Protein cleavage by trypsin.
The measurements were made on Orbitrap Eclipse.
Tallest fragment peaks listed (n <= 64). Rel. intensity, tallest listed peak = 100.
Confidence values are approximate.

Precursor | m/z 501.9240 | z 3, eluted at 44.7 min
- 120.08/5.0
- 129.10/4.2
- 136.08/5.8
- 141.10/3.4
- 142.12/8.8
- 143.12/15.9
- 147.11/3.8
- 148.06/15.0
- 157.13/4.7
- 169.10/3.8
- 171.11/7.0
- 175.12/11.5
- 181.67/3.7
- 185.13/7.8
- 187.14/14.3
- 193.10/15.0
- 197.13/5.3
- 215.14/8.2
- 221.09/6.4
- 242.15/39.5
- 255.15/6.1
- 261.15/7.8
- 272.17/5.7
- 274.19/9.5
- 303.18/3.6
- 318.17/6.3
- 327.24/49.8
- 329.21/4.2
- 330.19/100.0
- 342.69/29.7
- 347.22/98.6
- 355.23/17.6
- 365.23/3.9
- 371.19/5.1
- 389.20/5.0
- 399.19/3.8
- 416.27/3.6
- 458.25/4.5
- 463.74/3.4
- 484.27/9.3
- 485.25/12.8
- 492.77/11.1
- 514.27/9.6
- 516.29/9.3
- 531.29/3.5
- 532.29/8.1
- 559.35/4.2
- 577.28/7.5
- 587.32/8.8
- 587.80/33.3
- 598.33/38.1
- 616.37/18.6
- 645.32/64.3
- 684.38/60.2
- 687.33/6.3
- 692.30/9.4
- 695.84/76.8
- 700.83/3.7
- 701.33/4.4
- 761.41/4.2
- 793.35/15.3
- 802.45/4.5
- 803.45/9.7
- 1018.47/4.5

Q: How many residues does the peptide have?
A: 13 amino acid residues.

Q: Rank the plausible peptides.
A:
1. ITDFTGRDPTQPR (confidence 99%)

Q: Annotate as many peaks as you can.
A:
* 120.08 = imm F
* 175.12 = y1
* 187.14 = a2
* 197.13 = b2-H2O
* 215.14 = b2
* 255.15 = y2-NH3
* 272.17 = y2
* 463.74 = y8(2+)
* 514.27 = y9(2+)
* 587.80 = y10(2+)
* 598.33 = y5
* 645.32 = y11(2+)
* 687.33 = y12-NH3(2+)
* 695.84 = y12(2+)

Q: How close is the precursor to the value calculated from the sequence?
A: The m/z calculates to 501.9232, so the error is +1.6 ppm.